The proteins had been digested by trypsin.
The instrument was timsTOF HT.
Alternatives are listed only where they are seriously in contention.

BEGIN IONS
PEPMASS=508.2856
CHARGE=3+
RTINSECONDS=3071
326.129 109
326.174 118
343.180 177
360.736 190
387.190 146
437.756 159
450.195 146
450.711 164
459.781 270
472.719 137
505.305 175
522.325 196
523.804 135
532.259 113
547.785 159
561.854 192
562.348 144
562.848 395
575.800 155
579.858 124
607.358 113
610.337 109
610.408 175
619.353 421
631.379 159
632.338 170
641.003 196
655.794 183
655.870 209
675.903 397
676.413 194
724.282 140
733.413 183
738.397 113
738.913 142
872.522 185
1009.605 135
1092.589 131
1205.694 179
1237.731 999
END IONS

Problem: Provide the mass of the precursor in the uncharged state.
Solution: 1521.835 Da, the result of (m/z minus 1.00728) times 3.

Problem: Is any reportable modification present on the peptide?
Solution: Negative.

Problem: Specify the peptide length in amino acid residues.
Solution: Peptide length = 13 residues.

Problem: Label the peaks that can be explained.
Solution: 505.305 is y8++, 561.854 is y9++, 575.800 is b10++, 619.353 is y10++, 631.379 is y5, 632.338 is b11++, 675.903 is y11++, 733.413 is y12++, 1009.605 is y8, 1237.731 is y10

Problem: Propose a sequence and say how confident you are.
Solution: GDIDLHKLEELLK
Match probability: 99%
Next best: nothing close

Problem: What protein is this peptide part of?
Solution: cysteine desulfurase (D1631_14590, A0A3M7TK92), residues 125 to 137 (other genes whose proteins hold it: 1).

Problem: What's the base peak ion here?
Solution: The peak at m/z 1237.731 is y10: the last 10 residues (DLHKLEELLK), charge 1+.

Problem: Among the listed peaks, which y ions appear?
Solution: y5, y8, y9, y10, y11 and y12.